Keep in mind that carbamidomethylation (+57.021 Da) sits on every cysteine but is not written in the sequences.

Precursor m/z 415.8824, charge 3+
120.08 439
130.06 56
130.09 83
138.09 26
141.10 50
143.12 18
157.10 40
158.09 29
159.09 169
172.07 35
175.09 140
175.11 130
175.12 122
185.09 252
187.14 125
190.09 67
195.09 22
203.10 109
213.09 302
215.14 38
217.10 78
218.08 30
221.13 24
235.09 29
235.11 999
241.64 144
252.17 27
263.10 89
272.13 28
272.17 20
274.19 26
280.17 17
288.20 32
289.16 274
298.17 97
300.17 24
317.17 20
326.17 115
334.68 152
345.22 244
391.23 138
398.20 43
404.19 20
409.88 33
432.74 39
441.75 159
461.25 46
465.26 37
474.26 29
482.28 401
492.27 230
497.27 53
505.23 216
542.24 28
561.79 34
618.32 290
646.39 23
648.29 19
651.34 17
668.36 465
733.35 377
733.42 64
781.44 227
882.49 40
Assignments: {"120.08": "immonium F", "158.09": "y1-NH3+", "159.09": "immonium W", "175.11": "int TT-CO", "175.12": "y1+", "185.09": "int TT-H2O", "187.14": "int TL-CO", "195.09": "int HG", "203.10": "int TT", "215.14": "int TL", "235.11": "a2+", "241.64": "y4++", "263.10": "b2+", "272.17": "int LW-CO", "288.20": "y2+", "300.17": "int LW", "326.17": "y5-NH3++", "334.68": "y5++", "345.22": "y3+", "391.23": "y6++", "409.88": "precursor-H2O+++", "432.74": "y7-H2O++", "441.75": "y7++", "465.26": "y4-NH3+", "482.28": "y4+", "492.27": "y8++", "651.34": "y5-NH3+", "668.36": "y5+", "781.44": "y6+", "882.49": "y7+"}
Peptide candidates:
  DFTTLWHGLR, probability 99%
Formula: C58H84N16O15; Precursor error: -3.9 ppm; Explained intensity: 65%; Bond coverage: 8 of 9; From protein: Putative glycosyltransferase family 2 (NVIE_011320, A0A060HIL1); Stretches of unproven order: D1-F2

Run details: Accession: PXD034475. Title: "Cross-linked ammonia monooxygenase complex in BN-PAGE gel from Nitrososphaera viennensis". The sample was obtained from Nitrososphaera viennensis EN76. Peptides were produced with trypsin as the protease. Acquisition: HCD on Q Exactive HF.